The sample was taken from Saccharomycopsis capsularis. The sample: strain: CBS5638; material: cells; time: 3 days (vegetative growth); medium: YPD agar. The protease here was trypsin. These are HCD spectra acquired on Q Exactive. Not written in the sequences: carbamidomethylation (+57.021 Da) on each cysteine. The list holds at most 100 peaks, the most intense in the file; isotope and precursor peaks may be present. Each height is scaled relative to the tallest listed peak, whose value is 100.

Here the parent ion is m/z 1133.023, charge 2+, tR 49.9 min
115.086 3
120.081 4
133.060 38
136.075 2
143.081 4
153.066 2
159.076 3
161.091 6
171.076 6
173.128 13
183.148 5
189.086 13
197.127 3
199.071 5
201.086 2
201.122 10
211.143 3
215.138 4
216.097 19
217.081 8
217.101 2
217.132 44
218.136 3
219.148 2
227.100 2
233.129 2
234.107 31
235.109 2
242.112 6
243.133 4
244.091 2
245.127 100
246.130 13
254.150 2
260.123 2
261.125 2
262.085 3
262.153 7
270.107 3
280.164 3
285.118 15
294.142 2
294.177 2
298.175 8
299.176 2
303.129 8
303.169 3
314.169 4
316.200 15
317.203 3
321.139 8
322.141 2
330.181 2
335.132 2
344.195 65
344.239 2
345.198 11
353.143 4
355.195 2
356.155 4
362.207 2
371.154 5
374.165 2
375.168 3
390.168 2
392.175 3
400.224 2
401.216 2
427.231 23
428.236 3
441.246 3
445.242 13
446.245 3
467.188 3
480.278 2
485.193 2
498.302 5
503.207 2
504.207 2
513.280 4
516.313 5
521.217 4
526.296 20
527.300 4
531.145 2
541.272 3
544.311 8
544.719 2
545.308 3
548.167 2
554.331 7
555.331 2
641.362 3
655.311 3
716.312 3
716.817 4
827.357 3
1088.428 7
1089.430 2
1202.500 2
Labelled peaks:
ion	m/z
immonium F	120.081
y(1)+	133.060
a(2)+	173.128
b(2)+	201.122
y(2)-H2O+	216.097
y(2)-NH3+	217.081
y(2)-H2O+ isotope	217.101
y(2)+	234.107
y(2)+ isotope	235.109
AST-H2O internal	242.112
AST internal	260.123
b(3)-H2O+	280.164
b(3)+	298.175
b(3)+ isotope	299.176
y(3)-H2O+	303.129
IEA internal	314.169
y(3)+	321.139
y(3)+ isotope	322.141
VPF internal	344.195
VPF internal isotope	345.198
PISG internal	355.195
y(4)-H2O+	374.165
NM[Oxidation]I internal	375.168
M[Oxidation]IE internal	390.168
y(4)+	392.175
b(4)-H2O+	427.231
b(4)-H2O+ isotope	428.236
PFVP internal	441.246
b(4)+	445.242
b(4)+ isotope	446.245
y(5)-H2O+	503.207
NM[Oxidation]IE internal	504.207
a(5)+	516.313
y(5)+	521.217
b(5)-H2O+	526.296
b(5)-H2O+ isotope	527.300
PISGW internal	541.272
b(5)+	544.311
PFVPI internal	554.331
PFVPI internal isotope	555.331
b(6)+	641.362
Proposed peptides: {"TVPFVPISGWNGDNM[Oxidation]IEASTN": "98%"}
Calculated monoisotopic mass: 2264.0419 Da
Intensity explained: 50%
Neutral mass: 2264.031 Da
Specificity: one end was not made by the enzyme